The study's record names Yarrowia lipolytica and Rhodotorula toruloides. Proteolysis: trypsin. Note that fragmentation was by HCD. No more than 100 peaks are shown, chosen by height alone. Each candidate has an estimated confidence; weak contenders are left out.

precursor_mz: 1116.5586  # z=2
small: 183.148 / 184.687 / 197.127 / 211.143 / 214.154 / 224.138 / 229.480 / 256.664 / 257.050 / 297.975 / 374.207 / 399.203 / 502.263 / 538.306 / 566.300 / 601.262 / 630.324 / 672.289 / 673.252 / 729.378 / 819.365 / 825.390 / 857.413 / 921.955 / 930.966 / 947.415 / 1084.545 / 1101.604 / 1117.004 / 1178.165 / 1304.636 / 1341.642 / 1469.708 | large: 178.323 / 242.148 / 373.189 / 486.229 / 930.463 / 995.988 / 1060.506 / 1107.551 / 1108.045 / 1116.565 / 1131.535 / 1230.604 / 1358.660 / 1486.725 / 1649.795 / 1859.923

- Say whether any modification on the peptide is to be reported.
  No.

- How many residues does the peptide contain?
  Number of residues: 19.

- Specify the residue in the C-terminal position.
  Lysine (K).

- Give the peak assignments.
  399.20 [y3 +HDK], 486.23 [y4 +S], 601.26 [y5 +D], 672.29 [y6 +A], 819.37 [y7 +F], 947.42 [y8 +Q], 1060.51 [y9 +L], 1131.54 [y10 +A], 1230.60 [y11 +V], 1358.66 [y12 +Q], 1486.73 [y13 +Q], 1649.80 [y14 +Y], 825.39 [y14^2], 1859.92 [y16 +PI], 930.46 [y16^2], 995.99 [y17^2 +M], 242.15 [b2 +QL], 373.19 [b3 +M], 1341.64 [y12-NH3], 1469.71 [y13-NH3], 921.96 [y16-NH3^2], 224.14 [b2-H2O], 566.30 [b5-NH3], 857.41 [b7-NH3], 1084.55 [b9-NH3], 214.15 [a2], 1107.55 [prec-H2O^2], 183.15 [int(PI-CO)], 211.14 [int(PI)], 374.21 [int(PIY)], 502.26 [int(PIYQ)], 630.32 [int(PIYQQ)], 930.97 [y16^2 13C], 1108.05 [prec-H2O^2 13C]

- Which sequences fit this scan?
  QLMPIYQQVALQFADSHDK
Conf.: very strong, 99%

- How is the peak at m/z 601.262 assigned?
  You are looking at y5 at m/z 601.262, which corresponds to the last 5 residues (DSHDK), charge 1+.